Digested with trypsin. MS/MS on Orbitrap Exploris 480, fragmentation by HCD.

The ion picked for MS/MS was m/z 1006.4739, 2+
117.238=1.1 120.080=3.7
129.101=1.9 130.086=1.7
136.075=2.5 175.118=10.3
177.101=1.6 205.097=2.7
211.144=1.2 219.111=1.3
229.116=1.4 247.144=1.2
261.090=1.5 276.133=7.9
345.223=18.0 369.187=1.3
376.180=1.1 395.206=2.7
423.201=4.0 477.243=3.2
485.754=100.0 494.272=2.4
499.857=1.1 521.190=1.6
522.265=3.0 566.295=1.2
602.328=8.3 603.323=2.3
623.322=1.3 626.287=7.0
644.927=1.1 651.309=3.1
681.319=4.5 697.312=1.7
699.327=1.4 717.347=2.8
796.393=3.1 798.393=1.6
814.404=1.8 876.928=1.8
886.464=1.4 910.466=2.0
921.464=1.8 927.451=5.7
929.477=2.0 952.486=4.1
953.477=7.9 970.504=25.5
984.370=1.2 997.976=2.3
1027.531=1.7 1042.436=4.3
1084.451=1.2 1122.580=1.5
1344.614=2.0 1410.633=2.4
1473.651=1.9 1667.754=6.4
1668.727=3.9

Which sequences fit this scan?
GFAFVEFEDPRDAADAVR (almost certain)

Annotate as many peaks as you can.
ion	m/z
immonium F	120.080
y1	175.118
a2	177.101
b2	205.097
int(FA)	219.111
int(VE)	229.116
int(FV)	247.144
b3	276.133
y3	345.223
int(DPR)	369.187
a4	395.206
b4	423.201
y9-17^2	477.243
y9^2	485.754
a5	494.272
int(EFED)	521.190
b5	522.265
y6	602.328
int(PRDAAD)	626.287
b6	651.309
y12^2	681.319
b12-17^2	697.312
y7	717.347
b7	798.393
y9-18	952.486
y9-17	953.477
y9	970.504
precursor-17^2	997.976
b9	1042.436
y12-17	1344.614
b12	1410.633
y13-17	1473.651
b15	1667.754

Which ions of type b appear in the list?
b2, b3, b4, b5, b6, b7, b9, b12 and b15.

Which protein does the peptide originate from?
Serine/arginine-rich splicing factor 3 (SRSF3, P84103), residues 47 to 64.